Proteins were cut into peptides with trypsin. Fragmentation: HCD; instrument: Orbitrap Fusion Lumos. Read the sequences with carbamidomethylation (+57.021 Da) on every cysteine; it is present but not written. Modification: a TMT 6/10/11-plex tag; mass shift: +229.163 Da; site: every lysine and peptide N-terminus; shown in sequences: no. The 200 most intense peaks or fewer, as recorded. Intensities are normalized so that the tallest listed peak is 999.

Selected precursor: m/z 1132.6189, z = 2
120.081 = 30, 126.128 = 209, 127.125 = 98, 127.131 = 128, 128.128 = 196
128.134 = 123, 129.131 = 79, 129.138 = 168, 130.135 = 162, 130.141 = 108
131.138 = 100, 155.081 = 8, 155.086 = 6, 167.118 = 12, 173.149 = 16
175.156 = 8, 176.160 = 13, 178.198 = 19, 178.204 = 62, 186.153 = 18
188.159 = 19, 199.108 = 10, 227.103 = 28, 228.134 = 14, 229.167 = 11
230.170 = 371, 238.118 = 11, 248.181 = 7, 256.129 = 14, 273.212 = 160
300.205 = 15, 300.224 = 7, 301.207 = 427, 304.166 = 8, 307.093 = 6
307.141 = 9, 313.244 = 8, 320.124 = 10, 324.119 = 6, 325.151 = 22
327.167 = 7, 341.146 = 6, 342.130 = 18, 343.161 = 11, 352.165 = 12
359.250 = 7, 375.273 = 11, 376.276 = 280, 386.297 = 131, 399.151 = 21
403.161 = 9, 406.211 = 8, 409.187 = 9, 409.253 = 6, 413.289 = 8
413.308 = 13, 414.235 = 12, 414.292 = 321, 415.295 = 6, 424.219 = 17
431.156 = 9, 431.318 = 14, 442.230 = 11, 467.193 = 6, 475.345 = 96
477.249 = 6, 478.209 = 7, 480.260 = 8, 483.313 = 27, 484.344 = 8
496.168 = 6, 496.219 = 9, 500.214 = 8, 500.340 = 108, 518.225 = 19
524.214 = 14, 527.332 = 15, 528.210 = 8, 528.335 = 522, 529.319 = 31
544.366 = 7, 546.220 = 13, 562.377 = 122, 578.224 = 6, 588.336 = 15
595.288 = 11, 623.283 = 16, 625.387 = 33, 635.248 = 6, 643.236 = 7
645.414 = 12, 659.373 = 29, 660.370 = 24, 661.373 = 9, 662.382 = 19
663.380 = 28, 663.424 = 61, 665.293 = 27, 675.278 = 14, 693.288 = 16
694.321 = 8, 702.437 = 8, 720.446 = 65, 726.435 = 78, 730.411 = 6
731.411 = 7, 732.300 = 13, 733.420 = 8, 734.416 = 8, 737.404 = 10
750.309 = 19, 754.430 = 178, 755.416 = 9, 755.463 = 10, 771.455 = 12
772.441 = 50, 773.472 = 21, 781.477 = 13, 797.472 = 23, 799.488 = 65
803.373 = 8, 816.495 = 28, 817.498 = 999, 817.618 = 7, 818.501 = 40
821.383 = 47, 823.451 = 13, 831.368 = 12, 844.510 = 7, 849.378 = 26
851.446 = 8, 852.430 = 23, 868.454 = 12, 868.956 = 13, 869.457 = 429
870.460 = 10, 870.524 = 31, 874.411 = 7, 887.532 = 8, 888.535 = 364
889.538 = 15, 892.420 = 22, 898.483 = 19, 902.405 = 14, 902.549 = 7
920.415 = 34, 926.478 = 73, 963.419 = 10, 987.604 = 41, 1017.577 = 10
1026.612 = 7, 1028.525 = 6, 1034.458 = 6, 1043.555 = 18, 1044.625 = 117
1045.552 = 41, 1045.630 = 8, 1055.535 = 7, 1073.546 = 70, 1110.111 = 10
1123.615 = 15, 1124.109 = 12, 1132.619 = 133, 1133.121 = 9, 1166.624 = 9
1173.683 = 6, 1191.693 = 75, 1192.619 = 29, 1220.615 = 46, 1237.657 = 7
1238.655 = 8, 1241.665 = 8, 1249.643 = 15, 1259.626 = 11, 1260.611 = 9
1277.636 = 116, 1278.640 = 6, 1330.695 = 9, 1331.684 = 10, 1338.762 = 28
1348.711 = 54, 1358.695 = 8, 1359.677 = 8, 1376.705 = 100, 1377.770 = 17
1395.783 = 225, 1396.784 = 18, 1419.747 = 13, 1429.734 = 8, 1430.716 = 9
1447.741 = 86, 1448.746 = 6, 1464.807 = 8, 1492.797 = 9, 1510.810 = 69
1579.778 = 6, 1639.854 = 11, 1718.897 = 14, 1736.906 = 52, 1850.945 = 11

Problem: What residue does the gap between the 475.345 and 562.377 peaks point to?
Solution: Here the gap is 87.032, a match for serine (S) with its residue mass of 87.032.

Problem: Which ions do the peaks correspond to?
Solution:
817.498 → y6
528.335 → b3
869.457 → b6
301.207 → b1
230.170 → intact tag
888.535 → y7
414.292 → b2
376.276 → y1
1395.783 → y12
126.128 → reporter ion
128.128 → reporter ion
754.430 → b5
129.138 → reporter ion
130.135 → reporter ion
273.212 → a1
1132.619 → prec^2
386.297 → a2
127.131 → reporter ion
128.134 → reporter ion
562.377 → y3
1044.625 → y9
1277.636 → b10
130.141 → reporter ion
500.340 → a3
131.138 → reporter ion
1376.705 → b11
127.125 → reporter ion
475.345 → y2
1447.741 → b12
129.131 → reporter ion
726.435 → a5
1191.693 → y10
926.478 → b7
1073.546 → b8
1510.810 → y13
720.446 → y5
799.488 → y6-H2O
663.424 → y4
1348.711 → a11
1736.906 → y15
1220.615 → b9
987.604 → y8
1045.552 → a8
818.501 → y6 13C
625.387 → b4
870.524 → y7-H2O
120.081 → imm F
1192.619 → a9
227.103 → internal PE
1338.762 → y11
852.430 → b6-NH3
399.151 → internal PEN[Deamidated]G
898.483 → a7
342.130 → internal PEN[Deamidated]
1396.784 → y12 13C
1377.770 → y12-H2O
693.288 → internal PEN[Deamidated]GFF
1123.615 → prec-H2O^2
1249.643 → a10
889.538 → y7 13C
228.134 → internal IN
256.129 → internal PGT
1718.897 → y15-H2O
546.220 → internal PEN[Deamidated]GF
1419.747 → a12
645.414 → y4-H2O
352.165 → internal GFF
1124.109 → prec-H2O^2 13C
1850.945 → y16
442.230 → internal PGTSV
1639.854 → y14
1259.626 → b10-H2O
343.161 → internal PGTS
238.118 → internal PGT-H2O
320.124 → internal N[Deamidated]GF
199.108 → internal PE-CO
870.460 → b6 13C
737.404 → b5-NH3
1430.716 → b12-NH3
1133.121 → prec^2 13C
409.187 → internal GFFG
1492.797 → y13-H2O
1260.611 → b10-NH3
1358.695 → b11-H2O
1359.677 → b11-NH3
1429.734 → b12-H2O
304.166 → internal FGV
155.081 → internal PG
851.446 → b6-H2O
702.437 → y5-H2O
1045.630 → y9 13C
327.167 → internal APGT
1026.612 → y9-H2O
1055.535 → b8-H2O
359.250 → y1-NH3
544.366 → y3-H2O
341.146 → internal NPE
415.295 → b2 13C
1278.640 → b10 13C
1448.746 → b12 13C
1173.683 → y10-H2O
324.119 → internal PEN[Deamidated]-H2O
467.193 → internal N[Deamidated]GFF

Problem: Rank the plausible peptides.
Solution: AINPEN[Deamidated]GFFGVAPGTSVK
Estimated probability: 99%